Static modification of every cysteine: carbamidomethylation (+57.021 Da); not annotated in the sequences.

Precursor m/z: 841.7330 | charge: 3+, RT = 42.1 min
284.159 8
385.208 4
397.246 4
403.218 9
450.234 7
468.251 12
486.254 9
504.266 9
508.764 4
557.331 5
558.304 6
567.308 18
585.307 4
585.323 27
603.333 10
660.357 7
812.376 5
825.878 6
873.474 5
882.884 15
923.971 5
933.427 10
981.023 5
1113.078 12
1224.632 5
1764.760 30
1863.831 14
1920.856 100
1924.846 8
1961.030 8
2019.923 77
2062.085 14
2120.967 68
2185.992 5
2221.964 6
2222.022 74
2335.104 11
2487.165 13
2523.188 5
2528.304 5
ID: STITTVGVDADDTLWHCESLFR
Confidence: 0.90
Mods: only the fixed ones | From protein: HAD superfamily hydrolase (CCNA_02908, A0A0H3CAA1) | Order taken from the database: S1-T2, D9-R22
Marked peaks:
- 1764.760: y14
- 882.884: y14^2
- 1863.831: y15
- 1920.856: y16
- 2019.923: y17
- 2120.967: y18
- 2222.022: y19
- 2335.104: y20
- 403.218: b4
- 504.266: b5
- 603.333: b6
- 660.357: b7
- 284.159: b3-H2O
- 385.208: b4-H2O
- 486.254: b5-H2O
- 585.323: b6-H2O
- 2523.188: precursor

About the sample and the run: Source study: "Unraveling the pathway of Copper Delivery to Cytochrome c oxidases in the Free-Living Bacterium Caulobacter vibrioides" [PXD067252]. Organism of origin: Caulobacter vibrioides NA1000. Recorded for this sample: strain: NA1000; material: whole cells. Cleavage enzyme: trypsin. What were the spectra measured on? timsTOF Pro.